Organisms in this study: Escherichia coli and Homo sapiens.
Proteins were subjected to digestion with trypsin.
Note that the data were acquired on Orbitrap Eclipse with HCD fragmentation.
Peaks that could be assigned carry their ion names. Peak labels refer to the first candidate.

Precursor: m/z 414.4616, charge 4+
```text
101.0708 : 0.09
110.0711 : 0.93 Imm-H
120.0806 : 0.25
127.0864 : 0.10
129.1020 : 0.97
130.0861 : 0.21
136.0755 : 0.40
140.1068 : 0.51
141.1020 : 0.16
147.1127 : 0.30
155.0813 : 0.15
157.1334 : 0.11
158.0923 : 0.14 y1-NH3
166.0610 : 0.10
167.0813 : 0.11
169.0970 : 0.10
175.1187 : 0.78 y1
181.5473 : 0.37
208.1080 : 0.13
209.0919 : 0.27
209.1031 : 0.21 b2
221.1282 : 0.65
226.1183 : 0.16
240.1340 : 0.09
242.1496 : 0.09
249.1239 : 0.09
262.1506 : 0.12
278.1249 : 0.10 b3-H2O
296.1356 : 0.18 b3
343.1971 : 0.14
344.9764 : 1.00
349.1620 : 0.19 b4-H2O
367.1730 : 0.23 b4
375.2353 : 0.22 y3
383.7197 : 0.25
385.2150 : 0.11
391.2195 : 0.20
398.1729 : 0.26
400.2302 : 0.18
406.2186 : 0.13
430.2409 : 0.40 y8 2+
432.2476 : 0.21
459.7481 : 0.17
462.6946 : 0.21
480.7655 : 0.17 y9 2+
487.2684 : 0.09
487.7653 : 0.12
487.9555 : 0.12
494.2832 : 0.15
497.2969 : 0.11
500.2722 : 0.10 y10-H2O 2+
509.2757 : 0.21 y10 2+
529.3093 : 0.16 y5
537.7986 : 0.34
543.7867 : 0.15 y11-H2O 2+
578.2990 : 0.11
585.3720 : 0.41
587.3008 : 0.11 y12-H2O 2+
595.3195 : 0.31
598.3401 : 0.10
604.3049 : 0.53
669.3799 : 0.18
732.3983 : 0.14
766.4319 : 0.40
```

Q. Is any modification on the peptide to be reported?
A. No modifications to list.

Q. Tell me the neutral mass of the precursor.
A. Subtract 1.00728 from the m/z and multiply the result by 4: 1653.817 Da.

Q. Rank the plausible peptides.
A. AHSAPSSGTSSRPGSIR (0.99)

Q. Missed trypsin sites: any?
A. Missed cleavages: none.